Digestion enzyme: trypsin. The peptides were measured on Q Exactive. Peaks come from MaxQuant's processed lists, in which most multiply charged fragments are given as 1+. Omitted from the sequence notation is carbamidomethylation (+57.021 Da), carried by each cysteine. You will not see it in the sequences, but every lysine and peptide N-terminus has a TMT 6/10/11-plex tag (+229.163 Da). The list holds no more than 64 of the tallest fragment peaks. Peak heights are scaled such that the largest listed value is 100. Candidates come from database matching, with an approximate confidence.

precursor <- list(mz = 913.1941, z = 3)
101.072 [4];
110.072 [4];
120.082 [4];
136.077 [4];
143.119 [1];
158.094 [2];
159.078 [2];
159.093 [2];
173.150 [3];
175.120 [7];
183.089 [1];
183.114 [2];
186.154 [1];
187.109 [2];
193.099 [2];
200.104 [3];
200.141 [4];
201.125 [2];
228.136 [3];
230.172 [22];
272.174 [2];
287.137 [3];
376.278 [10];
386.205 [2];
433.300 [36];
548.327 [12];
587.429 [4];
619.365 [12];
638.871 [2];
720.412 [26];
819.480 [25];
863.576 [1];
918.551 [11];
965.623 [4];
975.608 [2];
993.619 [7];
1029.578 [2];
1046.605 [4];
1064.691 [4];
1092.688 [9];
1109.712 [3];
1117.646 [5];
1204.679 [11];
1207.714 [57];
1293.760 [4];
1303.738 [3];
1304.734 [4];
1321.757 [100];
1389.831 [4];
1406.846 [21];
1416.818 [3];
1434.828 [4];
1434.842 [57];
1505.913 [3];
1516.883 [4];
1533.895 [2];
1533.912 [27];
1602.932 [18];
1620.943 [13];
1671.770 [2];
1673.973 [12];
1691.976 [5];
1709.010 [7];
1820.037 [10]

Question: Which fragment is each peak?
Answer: y1 (376.278) | y2 (433.300) | y3 (548.327) | y4 (619.365) | y5 (720.412) | y6 (819.480) | y7 (918.551) | y8 (1046.605) | y9 (1117.646) | y10 (1204.679) | y11 (1303.738) | b1 (587.429) | b5 (993.619) | b6 (1092.688) | b7 (1207.714) | b8 (1321.757) | b9 (1434.842) | b10 (1533.912) | b11 (1620.943) | b12 (1691.976) | b13 (1820.037) | y8-NH3 (1029.578) | b5-H2O (975.608) | b8-NH3 (1304.734) | b10-NH3 (1516.883) | b11-H2O (1602.932) | b12-H2O (1673.973) | a5 (965.623) | a6 (1064.691) | a8 (1293.760) | a9 (1406.846) | a10 (1505.913) | GT internal (159.078) | TV-H2O internal (183.114) | VS internal (187.109) | AQ internal (200.104) | NL-CO internal (200.141) | TV internal (201.125) | NL internal (228.136) | SAQ internal (287.137) | VSAQ internal (386.205) | Imm-Q (101.072) | Imm-F (120.082) | tag ion (230.172)

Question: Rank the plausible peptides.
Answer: {"KFGTTVDNLVSAQVVTADGK": 0.99}